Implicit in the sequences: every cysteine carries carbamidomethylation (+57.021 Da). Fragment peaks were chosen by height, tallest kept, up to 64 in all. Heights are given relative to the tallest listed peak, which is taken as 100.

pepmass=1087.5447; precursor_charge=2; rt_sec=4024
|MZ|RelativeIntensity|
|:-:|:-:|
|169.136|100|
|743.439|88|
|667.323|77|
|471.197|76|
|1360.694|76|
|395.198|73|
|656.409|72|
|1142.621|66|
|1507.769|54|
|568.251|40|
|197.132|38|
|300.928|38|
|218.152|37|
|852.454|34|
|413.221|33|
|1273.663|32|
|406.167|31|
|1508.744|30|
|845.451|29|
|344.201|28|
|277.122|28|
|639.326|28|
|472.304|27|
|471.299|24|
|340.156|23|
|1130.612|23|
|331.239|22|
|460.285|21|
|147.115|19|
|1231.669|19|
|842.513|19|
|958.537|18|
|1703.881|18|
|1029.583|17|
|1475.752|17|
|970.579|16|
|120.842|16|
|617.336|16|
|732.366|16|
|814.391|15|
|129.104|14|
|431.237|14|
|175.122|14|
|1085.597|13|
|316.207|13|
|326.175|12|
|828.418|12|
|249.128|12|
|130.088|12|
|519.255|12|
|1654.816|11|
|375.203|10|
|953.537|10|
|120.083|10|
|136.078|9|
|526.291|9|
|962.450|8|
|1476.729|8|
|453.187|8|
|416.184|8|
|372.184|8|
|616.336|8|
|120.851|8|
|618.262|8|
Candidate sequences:
1. [Gln->pyro-Glu]-QLDMPVFSMGDQVSPVEIAK: 99%
Modified residues: cyclisation to pyroglutamate on the N-terminus | Formula: C96H152N22O31S2 | Calculated monoisotopic mass: 2173.0435 Da | Cleavages seen: 16 of 19 | Source protein: Signal recognition particle protein (ffh, A0A1D2K7G6) | Protein's organism: Brochothrix thermosphacta | Neutral mass: 2173.075 Da
Annotation: F immonium = 120.083, y1-H2O = 129.104, y1-NH3 = 130.088, y1 = 147.115, a2 = 197.132, y2 = 218.152, int PVE = 326.175, y3 = 331.239, b3 = 340.156, int PVF = 344.201, int PVFS = 431.237, b4-H2O = 453.187, y4 = 460.285, b4 = 471.197, b5 = 568.251, a6 = 639.326, y6 = 656.409, b6 = 667.323, y7 = 743.439, b7 = 814.391, y8 = 842.513, y16²⁺ = 852.454, y9-NH3 = 953.537, y9 = 970.579, y10 = 1085.597, y11 = 1142.621, y12 = 1273.663, y13 = 1360.694, y14 = 1507.769, y16 = 1703.881

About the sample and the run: Proteins were proteolysed with trypsin. Note that the data were acquired on Q Exactive HF-X with HCD fragmentation.